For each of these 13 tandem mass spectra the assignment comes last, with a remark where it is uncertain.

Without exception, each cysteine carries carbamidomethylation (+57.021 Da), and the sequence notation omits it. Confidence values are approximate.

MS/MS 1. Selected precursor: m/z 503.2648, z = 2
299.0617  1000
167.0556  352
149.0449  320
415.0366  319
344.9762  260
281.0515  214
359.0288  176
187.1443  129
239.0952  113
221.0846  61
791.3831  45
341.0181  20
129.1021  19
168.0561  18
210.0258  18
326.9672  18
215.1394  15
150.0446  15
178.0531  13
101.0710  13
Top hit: TLSNVDTQK
Chance of being right: 0.60
Alternative assignments: none
Measured neutral mass: 1004.515 Da
Fragment assignments: imm. Q at 101.07, y1-H2O at 129.10, a2 at 187.14, b2 at 215.14, y7 at 791.38

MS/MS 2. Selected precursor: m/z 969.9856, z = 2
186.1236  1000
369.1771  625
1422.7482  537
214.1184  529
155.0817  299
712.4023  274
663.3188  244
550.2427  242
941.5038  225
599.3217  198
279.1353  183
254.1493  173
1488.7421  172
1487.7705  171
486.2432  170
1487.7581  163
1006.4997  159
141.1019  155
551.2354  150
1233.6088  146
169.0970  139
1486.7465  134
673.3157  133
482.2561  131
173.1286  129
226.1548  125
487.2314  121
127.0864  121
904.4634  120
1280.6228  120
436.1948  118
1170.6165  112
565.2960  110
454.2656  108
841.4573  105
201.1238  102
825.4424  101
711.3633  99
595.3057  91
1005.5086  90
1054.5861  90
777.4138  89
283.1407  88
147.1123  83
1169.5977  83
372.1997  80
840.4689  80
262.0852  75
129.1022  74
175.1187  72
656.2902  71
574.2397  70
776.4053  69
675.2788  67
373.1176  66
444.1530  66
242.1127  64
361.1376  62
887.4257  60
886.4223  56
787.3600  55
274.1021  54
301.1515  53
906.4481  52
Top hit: SIASNSVSDVIDGVSFDVK
Chance of being right: 0.60
Alternative assignments: none
Measured neutral mass: 1937.957 Da
Fragment assignments: y1-H2O at 129.10, y1 at 147.11, a2 at 173.13, b2 at 201.12, b3-H2O at 254.15, y5 at 595.31, y12 at 1280.62

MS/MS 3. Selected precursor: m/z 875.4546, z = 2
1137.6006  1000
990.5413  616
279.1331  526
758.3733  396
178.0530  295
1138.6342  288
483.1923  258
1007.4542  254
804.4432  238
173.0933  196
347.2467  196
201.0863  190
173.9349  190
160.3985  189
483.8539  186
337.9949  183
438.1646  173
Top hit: EAANNIFSVSQTLLDK
Chance of being right: 0.90
Alternative assignments: none
Formula: C76H124N20O27; Monoisotopic mass: 1748.8945 Da; Error: +0.1 ppm; Share of listed intensity explained: 46%; Measured neutral mass: 1748.895 Da
Fragment assignments: a2 at 173.09, b2 at 201.09, b5-NH3 at 483.19, y7 at 804.44, y9 at 990.54, y10 at 1137.60

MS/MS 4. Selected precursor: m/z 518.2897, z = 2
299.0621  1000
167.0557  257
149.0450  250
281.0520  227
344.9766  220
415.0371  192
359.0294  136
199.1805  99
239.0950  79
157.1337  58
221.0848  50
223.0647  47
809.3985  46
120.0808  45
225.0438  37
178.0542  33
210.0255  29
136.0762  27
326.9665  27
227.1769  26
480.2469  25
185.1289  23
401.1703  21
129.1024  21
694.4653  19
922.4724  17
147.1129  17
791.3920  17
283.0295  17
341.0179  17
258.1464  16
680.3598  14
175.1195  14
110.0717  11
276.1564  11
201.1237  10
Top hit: LLESLGFEK
Chance of being right: 0.90
Alternative assignments: none
Formula: C48H78N10O15; Monoisotopic mass: 1034.5648 Da; Error: +0.0 ppm; Share of listed intensity explained: 11%; Measured neutral mass: 1034.565 Da
Fragment assignments: imm. F at 120.08, y1-H2O at 129.10, y1 at 147.11, a2 at 199.18, b2 at 227.18, y2-H2O at 258.15, y2 at 276.16, y4 at 480.25, y6 at 680.36, y7-H2O at 791.39, y7 at 809.40, y8 at 922.47

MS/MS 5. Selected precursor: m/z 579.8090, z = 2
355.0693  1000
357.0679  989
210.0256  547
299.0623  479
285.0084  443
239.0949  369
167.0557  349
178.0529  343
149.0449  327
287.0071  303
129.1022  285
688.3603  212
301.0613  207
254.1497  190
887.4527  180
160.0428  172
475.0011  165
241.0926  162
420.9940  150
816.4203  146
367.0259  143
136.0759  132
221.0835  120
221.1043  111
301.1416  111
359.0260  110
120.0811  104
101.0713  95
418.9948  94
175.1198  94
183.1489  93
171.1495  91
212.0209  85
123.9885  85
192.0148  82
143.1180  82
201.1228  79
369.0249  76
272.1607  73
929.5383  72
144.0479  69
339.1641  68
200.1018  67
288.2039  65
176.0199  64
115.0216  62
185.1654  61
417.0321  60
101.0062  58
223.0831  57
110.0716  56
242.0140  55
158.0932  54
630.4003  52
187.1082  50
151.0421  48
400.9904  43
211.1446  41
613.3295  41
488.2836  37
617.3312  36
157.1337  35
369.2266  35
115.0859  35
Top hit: ASLAQAEAELR
Chance of being right: 0.90
Alternative assignments: none
Formula: C48H83N15O18; Monoisotopic mass: 1157.6041 Da; Error: -0.5 ppm; Share of listed intensity explained: 12%; Measured neutral mass: 1157.603 Da
Fragment assignments: imm. Q at 101.07, y1-NH3 at 158.09, y1 at 175.12, b3-H2O at 254.15, b3 at 272.16, y2 at 288.20, y4 at 488.28, y5 at 617.33, y6 at 688.36, y7 at 816.42, y8 at 887.45

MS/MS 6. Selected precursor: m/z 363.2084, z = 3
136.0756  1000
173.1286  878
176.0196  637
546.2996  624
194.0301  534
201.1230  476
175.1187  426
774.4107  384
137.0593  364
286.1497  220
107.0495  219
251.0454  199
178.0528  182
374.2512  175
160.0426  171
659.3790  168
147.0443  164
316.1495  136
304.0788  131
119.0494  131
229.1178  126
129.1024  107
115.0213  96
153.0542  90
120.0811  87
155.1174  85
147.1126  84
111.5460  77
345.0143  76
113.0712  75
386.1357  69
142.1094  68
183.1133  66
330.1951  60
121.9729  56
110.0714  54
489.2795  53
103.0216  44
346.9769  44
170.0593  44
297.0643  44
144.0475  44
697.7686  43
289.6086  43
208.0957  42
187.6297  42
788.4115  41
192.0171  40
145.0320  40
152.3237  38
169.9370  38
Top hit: LSLDIGDAKR
Chance of being right: 0.99
Alternative assignments: none
Formula: C46H82N14O16; Monoisotopic mass: 1086.6033 Da; Error: +0.0 ppm; Share of listed intensity explained: 38%; Measured neutral mass: 1086.603 Da
Fragment assignments: a2 at 173.13, y1 at 175.12, b2-H2O at 183.11, y3++ at 187.63, b2 at 201.12, int(SLD) at 316.15, y6++ at 330.20, y3 at 374.25, y4 at 489.28, y5 at 546.30, y6 at 659.38, y7 at 774.41

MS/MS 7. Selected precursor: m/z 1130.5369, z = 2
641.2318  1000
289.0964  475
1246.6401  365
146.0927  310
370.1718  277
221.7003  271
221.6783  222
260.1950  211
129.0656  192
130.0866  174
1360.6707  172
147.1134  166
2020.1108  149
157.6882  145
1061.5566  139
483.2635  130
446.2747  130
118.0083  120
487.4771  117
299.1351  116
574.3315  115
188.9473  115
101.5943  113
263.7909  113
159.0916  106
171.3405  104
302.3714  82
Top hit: QCPSNALENGGAGSITEQWLK
Chance of being right: 0.90
Alternative assignments: none
Formula: C95H150N28O34S; Monoisotopic mass: 2259.0590 Da; Error: +0.1 ppm; Share of listed intensity explained: 65%; Measured neutral mass: 2259.059 Da
Fragment assignments: int(GA) at 129.07, y1-NH3 at 130.09, y1 at 147.11, imm. W at 159.09, y2 at 260.20, b2 at 289.10, int(PSN) at 299.14, int(PSNA) at 370.17, y3 at 446.27, y4 at 574.33, b6-NH3 at 641.23, y9 at 1061.56, y12 at 1246.64, y13 at 1360.67

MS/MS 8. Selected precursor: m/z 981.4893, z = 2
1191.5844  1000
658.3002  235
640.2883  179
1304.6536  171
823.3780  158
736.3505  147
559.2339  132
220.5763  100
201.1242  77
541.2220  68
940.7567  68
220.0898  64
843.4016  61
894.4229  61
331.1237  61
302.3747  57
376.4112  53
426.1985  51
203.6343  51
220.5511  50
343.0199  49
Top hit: DLGSGEVIPSLASPEEFSK
Chance of being right: 0.90
Alternative assignments: none
Formula: C86H136N20O32; Monoisotopic mass: 1960.9630 Da; Error: +0.6 ppm; Share of listed intensity explained: 79%; Measured neutral mass: 1960.964 Da
Fragment assignments: a2 at 201.12, int(GSGE) at 331.12, b6-H2O at 541.22, b6 at 559.23, b7-H2O at 640.29, b7 at 658.30, y6 at 736.35, y7 at 823.38, y8 at 894.42, y11 at 1191.58, y12 at 1304.65

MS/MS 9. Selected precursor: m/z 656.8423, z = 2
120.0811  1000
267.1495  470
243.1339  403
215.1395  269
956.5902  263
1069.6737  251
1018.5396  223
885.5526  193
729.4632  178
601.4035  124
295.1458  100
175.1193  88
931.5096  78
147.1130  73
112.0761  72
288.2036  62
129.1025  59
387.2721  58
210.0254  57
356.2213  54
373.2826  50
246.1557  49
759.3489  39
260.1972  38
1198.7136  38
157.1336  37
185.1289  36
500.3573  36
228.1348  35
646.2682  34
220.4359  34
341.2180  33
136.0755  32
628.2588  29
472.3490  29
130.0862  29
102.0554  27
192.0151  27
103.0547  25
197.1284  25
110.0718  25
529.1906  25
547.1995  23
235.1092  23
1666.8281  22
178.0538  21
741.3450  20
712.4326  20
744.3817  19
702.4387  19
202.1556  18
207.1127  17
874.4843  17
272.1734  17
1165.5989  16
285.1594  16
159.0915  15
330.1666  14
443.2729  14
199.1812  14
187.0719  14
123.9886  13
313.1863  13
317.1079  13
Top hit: FFSGGDTEVLLK
Chance of being right: 0.99
Alternative assignments: none
Formula: C61H93N13O19; Monoisotopic mass: 1311.6711 Da; Error: -0.8 ppm; Share of listed intensity explained: 44%; Measured neutral mass: 1311.670 Da
Fragment assignments: imm. E at 102.06, imm. F at 120.08, y1-H2O at 129.10, y1-NH3 at 130.09, y1 at 147.11, int(FS-CO) at 207.11, int(FS) at 235.11, y2 at 260.20, a2 at 267.15, b2 at 295.15, int(SGGD) at 317.11, int(TEV) at 330.17, y3 at 373.28, y4 at 472.35, y6 at 702.44, y8 at 874.48, y9 at 931.51, y10 at 1018.54, y11 at 1165.60

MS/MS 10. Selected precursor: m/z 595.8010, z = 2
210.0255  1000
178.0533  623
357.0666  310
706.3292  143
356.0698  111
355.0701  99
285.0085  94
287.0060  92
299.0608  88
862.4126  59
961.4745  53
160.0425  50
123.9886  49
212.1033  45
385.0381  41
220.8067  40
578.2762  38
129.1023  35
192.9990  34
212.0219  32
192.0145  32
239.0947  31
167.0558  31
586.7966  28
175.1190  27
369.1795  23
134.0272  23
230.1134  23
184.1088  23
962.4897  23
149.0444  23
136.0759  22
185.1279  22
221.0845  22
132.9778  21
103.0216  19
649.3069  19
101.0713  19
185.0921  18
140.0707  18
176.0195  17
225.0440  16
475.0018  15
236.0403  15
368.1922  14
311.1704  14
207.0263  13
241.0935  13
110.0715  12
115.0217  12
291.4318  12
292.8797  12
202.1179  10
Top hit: QTVGVGAGQMSR
Chance of being right: 0.90
Alternative assignments: none
Formula: C47H83N17O17S; Monoisotopic mass: 1189.5874 Da; Error: +0.1 ppm; Share of listed intensity explained: 13%; Measured neutral mass: 1189.587 Da
Fragment assignments: a1 at 101.07, y1 at 175.12, a2 at 202.12, b2-H2O at 212.10, b2 at 230.11, b3-H2O at 311.17, b4-H2O at 368.19, b4-NH3 at 369.18, y5 at 578.28, parent-H2O++ at 586.80, y6 at 649.31, y7 at 706.33, y9 at 862.41

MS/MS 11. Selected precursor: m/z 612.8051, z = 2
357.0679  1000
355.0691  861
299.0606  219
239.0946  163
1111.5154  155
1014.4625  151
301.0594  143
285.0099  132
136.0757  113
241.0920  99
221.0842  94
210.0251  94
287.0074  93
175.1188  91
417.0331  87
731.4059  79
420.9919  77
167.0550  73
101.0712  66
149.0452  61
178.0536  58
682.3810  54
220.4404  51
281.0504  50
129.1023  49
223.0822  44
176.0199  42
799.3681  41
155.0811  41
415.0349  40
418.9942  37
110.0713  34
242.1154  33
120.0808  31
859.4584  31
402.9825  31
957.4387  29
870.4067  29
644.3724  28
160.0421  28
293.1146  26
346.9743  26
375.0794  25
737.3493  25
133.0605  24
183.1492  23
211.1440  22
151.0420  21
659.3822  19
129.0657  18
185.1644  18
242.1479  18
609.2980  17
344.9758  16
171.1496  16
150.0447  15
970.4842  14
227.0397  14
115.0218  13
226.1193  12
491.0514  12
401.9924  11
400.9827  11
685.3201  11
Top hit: LPGSANAFYER
Chance of being right: 0.90
Alternative assignments: none
Formula: C55H81N15O17; Monoisotopic mass: 1223.5935 Da; Error: +1.8 ppm; Share of listed intensity explained: 14%; Measured neutral mass: 1223.596 Da
Fragment assignments: imm. F at 120.08, imm. Y at 136.08, y1 at 175.12, a2 at 183.15, b2 at 211.14, y6 at 799.37, y7 at 870.41, y8 at 957.44, y9 at 1014.46, y10 at 1111.52

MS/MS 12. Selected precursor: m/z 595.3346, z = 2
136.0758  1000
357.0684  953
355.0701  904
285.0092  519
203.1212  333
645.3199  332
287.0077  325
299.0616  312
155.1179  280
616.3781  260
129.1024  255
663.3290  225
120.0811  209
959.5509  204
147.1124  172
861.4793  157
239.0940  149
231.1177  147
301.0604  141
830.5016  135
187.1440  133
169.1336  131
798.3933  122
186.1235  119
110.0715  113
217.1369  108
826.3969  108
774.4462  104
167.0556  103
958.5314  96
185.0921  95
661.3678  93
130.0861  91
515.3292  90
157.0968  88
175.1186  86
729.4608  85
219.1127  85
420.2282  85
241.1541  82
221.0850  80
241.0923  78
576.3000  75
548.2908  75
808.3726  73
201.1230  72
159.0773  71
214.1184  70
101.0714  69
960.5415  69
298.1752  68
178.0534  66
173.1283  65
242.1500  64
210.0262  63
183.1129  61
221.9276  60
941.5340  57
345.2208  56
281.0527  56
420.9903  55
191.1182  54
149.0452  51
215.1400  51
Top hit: VMETLTGLAVR
Chance of being right: 0.90
Alternative assignments: none
Formula: C51H92N14O16S; Monoisotopic mass: 1188.6536 Da; Error: +0.8 ppm; Share of listed intensity explained: 14%; Measured neutral mass: 1188.655 Da
Fragment assignments: y1 at 175.12, a2 at 203.12, b2 at 231.12, y3 at 345.22, y5 at 515.33, y6 at 616.38, y7 at 729.46, y8 at 830.50, y9-H2O at 941.53, y9 at 959.55

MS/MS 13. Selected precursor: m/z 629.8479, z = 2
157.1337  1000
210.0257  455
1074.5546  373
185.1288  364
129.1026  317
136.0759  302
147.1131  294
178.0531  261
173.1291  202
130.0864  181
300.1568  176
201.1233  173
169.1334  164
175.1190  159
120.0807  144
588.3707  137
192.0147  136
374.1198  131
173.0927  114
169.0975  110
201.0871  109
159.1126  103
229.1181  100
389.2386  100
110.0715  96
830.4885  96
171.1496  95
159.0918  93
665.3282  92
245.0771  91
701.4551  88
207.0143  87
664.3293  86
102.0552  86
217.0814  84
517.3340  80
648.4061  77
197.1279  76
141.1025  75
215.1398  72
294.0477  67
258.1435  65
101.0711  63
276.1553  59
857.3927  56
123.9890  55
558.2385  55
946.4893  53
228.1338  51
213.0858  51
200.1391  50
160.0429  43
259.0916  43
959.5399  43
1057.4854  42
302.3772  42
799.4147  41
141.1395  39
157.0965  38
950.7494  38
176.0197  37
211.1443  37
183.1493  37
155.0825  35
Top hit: ALDEELAKLEK
Chance of being right: 0.99
Alternative assignments: none
Formula: C55H95N13O20; Monoisotopic mass: 1257.6816 Da; Error: -0.3 ppm; Share of listed intensity explained: 45%; Measured neutral mass: 1257.681 Da
Fragment assignments: imm. E at 102.06, y1-H2O at 129.10, y1-NH3 at 130.09, y1 at 147.11, a2 at 157.13, b2 at 185.13, y2-H2O at 258.14, y2 at 276.16, b3 at 300.16, int(DEE) at 374.12, y3 at 389.24, y4 at 517.33, b5 at 558.24, y5 at 588.37, y6 at 701.46, y7 at 830.49, y8 at 959.54, y9 at 1074.55

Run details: Digestion of the proteins employed trypsin. The mass spectrometer was Orbitrap Fusion. Where isotope peaks gave a fragment's charge, it was converted to its singly charged m/z.